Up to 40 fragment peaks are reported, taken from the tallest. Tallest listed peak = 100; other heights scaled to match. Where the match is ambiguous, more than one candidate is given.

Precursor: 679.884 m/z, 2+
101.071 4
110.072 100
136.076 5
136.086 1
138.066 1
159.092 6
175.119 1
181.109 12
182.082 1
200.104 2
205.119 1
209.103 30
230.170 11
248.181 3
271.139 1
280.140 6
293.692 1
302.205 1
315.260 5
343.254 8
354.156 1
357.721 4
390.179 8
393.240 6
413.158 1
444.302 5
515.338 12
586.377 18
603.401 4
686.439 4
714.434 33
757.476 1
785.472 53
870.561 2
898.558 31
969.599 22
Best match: [TMT6plex]-ITAAQALAHAY
Confidence: firm, 99%
Also possible: none in contention
Mods: a TMT 6/10/11-plex tag on the N-terminus
From protein: Mitogen-activated protein kinase 14 (MAPK14, Q16539)
Location: 297-307
Neutral mass: 1357.753 Da
Peptide ends: one end was not made by the enzyme
Order not fixed by the main ion series: H9-A10
Matched peaks: 101.07 imm. Q | 110.07 imm. H | 136.08 imm. Y | 181.11 AH-CO internal | 182.08 y_1 | 200.10 AQ internal | 209.10 AH internal | 230.17 cleaved tag | 271.14 AAQ internal | 280.14 AHA internal | 315.26 a_1 | 343.25 b_1 | 390.18 y_3 | 444.30 b_2 | 515.34 b_3 | 586.38 b_4 | 686.44 a_5 | 714.43 b_5 | 757.48 a_6 | 785.47 b_6 | 870.56 a_7 | 898.56 b_7 | 969.60 b_8

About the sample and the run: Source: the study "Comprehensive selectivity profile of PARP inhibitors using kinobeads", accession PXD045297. The sample is from Homo sapiens. The sample: material: lysate mix of HEK293, K-562, HepG2 cells and placenta; method: kinobeads pull-down, TMT labelled. Peptides were generated by digestion with trypsin.